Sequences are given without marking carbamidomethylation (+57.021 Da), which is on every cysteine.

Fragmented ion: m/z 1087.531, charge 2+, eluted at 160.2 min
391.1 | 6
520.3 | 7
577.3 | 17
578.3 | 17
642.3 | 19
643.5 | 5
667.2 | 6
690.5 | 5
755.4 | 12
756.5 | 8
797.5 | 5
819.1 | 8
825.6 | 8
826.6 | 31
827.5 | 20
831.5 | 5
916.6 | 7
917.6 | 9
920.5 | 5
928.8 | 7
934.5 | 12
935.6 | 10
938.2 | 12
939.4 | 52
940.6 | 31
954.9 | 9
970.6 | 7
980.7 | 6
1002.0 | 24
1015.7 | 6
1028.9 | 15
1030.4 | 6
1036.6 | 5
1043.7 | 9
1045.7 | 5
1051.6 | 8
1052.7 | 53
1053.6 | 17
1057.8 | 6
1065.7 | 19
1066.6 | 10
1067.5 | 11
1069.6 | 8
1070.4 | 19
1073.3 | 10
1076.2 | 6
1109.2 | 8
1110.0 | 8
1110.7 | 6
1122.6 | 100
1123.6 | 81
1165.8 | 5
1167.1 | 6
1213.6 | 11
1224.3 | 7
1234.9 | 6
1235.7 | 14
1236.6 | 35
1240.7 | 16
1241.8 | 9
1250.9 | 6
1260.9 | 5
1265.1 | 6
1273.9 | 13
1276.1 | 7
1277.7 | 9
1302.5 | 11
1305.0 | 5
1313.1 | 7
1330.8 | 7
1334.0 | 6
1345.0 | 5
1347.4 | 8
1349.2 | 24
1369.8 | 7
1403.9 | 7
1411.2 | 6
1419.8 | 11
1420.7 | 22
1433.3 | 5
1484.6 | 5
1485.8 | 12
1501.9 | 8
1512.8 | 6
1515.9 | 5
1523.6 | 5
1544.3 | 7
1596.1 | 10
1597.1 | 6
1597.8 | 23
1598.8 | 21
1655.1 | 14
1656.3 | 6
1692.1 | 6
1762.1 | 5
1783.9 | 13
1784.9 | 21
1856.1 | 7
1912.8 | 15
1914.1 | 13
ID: (carb)-ELQDIIAILGMDELGEEDK
Chance of being right: 0.90
Other candidates: nothing close
Mods: carbamylation on the N-terminus
Share of listed intensity explained: 52%
Protein match: ATP synthase subunit beta (atpD, P37809)
Taxon: Bacillus subtilis
Order not fixed by the main ion series: E1-I5, D12-E13, D18-K19
Assigned peaks:
* 1122.6 = y10
* 1123.6 = y10 13C
* 1052.7 = b9
* 939.4 = b8
* 826.6 = b7
* 940.6 = b8 13C
* 1597.8 = b14
* 1598.8 = b14 13C
* 827.5 = b7 13C
* 642.3 = b5
* 1065.7 = y9
* 577.3 = y5
* 1053.6 = b9 13C
* 1240.7 = b11
* 1912.8 = b17
* 1235.7 = y11
* 1655.1 = b15
* 1783.9 = b16
* 755.4 = b6
* 934.5 = y8
* 1419.8 = y13
* 1066.6 = y9 13C
* 917.6 = y8-NH3
* 1241.8 = b11 13C
* 756.5 = b6 13C
* 1330.8 = y12-H2O
* 520.3 = y4
* 391.1 = y3
* 1656.3 = b15 13C
* 643.5 = b5 13C
* 1515.9 = y14-NH3
* 690.5 = y6

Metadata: Biological source: Bacillus subtilis subsp. subtilis str. 168. The sample: strain: 168 trp+; material: cells; extract: Lys-C digest; method: LTQ Orbitrap Elite, CID. Fragmented using CID. Fragment m/z values are accurate only to about 0.5.